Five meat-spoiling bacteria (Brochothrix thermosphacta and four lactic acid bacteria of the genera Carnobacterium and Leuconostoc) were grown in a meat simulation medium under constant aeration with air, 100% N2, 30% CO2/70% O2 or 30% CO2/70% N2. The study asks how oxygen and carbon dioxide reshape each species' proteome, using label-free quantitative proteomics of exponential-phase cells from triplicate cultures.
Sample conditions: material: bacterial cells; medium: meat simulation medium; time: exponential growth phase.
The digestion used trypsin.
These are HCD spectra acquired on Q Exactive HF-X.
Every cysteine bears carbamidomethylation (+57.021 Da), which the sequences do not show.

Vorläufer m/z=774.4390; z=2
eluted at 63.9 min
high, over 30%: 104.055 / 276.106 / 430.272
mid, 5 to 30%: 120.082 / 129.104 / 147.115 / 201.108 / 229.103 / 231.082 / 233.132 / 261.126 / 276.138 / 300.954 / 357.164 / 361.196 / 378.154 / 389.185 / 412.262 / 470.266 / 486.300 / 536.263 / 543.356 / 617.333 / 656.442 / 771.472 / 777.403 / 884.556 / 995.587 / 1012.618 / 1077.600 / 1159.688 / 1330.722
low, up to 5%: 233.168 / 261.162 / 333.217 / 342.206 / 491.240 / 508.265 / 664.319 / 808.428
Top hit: SGMLFQIDIIPSVK
Confidence: 99%
Next best: nothing close
Mods: none; Bonds covered: 10 of 13; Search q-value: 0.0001; Measured neutral mass: 1546.863 Da; Order not fixed by the main ion series: S1-M3, S12-V13
Peak annotations: [(147.115, "y1+"), (333.217, "y3+"), (430.272, "y4+"), (543.356, "y5+"), (656.442, "y6+"), (771.472, "y7+"), (884.556, "y8+"), (1012.618, "y9+"), (1159.688, "y10+"), (276.106, "b3+"), (536.263, "b5+"), (664.319, "b6+"), (777.403, "b7+"), (129.104, "y1-H2O+"), (412.262, "y4-H2O+"), (995.587, "y9-NH3+"), (508.265, "a5+"), (233.168, "internal-LF-CO"), (261.162, "internal-LF"), (276.138, "internal-FQ"), (342.206, "internal-IDI"), (470.266, "internal-QIDI"), (104.055, "immonium M"), (120.082, "immonium F")]